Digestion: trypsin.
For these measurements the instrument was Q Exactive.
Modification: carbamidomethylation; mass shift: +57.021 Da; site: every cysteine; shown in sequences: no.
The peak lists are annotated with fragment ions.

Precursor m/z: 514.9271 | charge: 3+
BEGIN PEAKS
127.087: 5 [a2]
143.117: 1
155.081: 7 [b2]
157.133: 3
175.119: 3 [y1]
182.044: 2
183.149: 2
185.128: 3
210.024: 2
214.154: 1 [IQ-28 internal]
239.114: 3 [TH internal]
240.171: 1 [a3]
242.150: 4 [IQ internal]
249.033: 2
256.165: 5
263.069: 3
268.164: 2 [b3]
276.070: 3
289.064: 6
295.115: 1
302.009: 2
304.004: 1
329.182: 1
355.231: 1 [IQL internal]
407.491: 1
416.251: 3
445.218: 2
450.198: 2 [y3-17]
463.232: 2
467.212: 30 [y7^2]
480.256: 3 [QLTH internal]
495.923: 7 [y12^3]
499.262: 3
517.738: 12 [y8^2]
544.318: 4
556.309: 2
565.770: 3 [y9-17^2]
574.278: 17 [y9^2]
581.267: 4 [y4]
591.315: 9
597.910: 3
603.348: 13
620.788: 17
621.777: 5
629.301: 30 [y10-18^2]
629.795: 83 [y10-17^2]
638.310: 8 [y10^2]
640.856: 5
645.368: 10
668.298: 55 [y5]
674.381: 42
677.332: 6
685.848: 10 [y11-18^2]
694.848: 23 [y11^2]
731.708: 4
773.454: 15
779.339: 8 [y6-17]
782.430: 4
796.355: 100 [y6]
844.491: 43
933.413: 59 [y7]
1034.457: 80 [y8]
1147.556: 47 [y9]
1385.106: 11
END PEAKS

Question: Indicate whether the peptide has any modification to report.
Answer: None.

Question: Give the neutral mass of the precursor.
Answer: It comes to 1541.759 Da, via (m/z − 1.00728) × 3.

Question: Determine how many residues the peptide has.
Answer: A total of 13 residues.

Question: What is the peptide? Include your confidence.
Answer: GPIQLTHQSNYER - very strong, 99%